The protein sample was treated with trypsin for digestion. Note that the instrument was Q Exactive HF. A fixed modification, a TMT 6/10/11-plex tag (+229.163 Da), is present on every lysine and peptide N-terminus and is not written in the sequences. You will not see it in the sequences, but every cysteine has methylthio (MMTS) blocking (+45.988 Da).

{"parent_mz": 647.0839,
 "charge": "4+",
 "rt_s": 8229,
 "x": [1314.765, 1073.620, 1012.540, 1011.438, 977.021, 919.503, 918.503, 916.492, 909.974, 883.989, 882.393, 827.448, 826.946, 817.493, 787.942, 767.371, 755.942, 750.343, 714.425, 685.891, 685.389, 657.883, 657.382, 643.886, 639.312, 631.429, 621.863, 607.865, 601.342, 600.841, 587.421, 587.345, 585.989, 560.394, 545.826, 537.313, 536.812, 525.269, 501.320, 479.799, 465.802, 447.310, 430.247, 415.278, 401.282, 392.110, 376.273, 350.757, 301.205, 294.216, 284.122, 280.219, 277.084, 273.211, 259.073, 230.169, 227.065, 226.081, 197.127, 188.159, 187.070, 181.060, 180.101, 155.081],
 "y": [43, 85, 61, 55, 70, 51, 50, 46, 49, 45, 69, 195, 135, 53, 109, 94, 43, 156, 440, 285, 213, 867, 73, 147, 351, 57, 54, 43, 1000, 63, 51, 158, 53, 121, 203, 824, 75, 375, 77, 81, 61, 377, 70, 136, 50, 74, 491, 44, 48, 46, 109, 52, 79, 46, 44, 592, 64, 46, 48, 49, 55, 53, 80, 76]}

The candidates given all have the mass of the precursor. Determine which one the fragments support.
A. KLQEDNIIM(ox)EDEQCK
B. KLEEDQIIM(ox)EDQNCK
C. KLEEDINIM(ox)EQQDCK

B - KLEEDQIIM(ox)EDQNCK. Number of matched b and y ions: 5 for A, 19 for B and 9 for C.

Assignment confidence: near certain
What each peak is: b6++ at 601.342 | b7++ at 657.883 | b5++ at 537.313 | cleaved tag at 230.169 | y1+ at 376.273 | b8++ at 714.425 | y2+ at 525.269 | y3+ at 639.312 | y4-NH3+ at 750.343 | b3++ at 415.278 | b9++ at 787.942 | y4+ at 767.371 | b5+ at 1073.620 | b4++ at 479.799 | M(ox)E internal at 277.084 | M(ox)ED internal at 392.110 | y5+ at 882.393 | y6+ at 1011.438 | b1+ at 587.421 | b11++ at 909.974 | b1++ at 294.216 | b2++ at 350.757 | M(ox)E-H2O internal at 259.073 | b7+ at 1314.765